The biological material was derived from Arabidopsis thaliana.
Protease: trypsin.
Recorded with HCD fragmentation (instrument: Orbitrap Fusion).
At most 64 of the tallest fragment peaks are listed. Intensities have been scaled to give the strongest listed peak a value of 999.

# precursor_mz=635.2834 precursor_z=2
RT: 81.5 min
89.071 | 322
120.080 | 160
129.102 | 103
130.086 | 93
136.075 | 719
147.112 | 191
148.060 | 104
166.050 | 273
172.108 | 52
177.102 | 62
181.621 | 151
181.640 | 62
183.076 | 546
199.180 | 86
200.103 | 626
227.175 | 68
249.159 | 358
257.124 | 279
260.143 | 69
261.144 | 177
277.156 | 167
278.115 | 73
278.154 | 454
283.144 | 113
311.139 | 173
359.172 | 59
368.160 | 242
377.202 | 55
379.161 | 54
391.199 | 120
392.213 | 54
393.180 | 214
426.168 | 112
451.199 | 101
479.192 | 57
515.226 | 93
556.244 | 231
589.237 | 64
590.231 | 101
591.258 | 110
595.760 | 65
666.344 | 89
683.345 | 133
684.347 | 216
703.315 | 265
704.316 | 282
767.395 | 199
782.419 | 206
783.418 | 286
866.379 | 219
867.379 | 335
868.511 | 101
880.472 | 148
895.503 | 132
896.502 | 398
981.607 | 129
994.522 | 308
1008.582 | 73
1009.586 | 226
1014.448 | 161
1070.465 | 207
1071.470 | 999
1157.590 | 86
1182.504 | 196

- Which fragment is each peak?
  120.080 [immonium F], 129.102 [y1-H2O], 130.086 [y1-NH3], 136.075 [immonium Y], 147.112 [y1], 172.108 [a2], 183.076 [b2-NH3], 200.103 [b2], 257.124 [b3], 260.143 [y2-H2O], 278.154 [y2], 368.160 [int. GFY], 393.180 [y3], 426.168 [int. FYD], 515.226 [int. GFYF], 556.244 [y4], 591.258 [y9-NH3²⁺], 703.315 [y5], 866.379 [y6], 1070.465 [y8]

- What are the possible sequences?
  AQGFYFYDMK
Estimated confidence: 99%
Runners-up: nothing close